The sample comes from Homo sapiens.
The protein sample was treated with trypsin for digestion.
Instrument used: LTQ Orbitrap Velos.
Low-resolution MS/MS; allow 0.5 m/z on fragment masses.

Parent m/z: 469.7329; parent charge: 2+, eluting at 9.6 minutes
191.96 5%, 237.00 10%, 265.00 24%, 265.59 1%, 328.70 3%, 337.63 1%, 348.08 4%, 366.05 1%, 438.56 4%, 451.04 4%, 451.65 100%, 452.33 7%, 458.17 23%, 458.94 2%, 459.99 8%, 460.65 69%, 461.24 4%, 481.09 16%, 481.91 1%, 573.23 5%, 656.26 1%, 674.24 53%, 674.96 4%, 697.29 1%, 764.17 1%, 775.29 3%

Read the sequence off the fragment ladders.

The precursor at m/z 469.7329 with charge 2+ has a neutral mass of 937.451 Da.

y ladder as read from the C-terminus, with water plus a proton (19.018) as the base:
y? 458.17: +439.15 = an unread stretch
y? 573.23: +115.06 = D
y? 674.24: +101.01 = T
y? 775.29: +101.05 = T
Remaining mass between the last y ion and MH+: 163.17 = Y

b ladder, starting at 1.007 for a proton, read from the N-terminus:
b2 265.00: +263.99 = tentatively T + Y, order unknown
b3 366.05: +101.05 = T
b4 481.09: +115.04 = D
b? 764.17: +283.08 = tentatively P + W, order unknown
Step from the last b ion to MH+ less water: 156.28 = R

These steps get as far as YTTD<283.08>R, leaving the gaps open.

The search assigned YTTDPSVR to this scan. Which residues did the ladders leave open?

- PSV: calculated 283.153, observed 283.08
The whole peptide comes to 937.451 Da, against 937.451 measured.

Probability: 99%
Fragment annotation: a2 at 237.00, b2 at 265.00, y6-H2O(2+) at 328.70, b3-H2O at 348.08, b3 at 366.05, y4 at 458.17, parent-H2O(2+) at 460.65, b4 at 481.09, b4+i at 481.91, y5 at 573.23, y6-H2O at 656.26, y6 at 674.24, b7 at 764.17, y7 at 775.29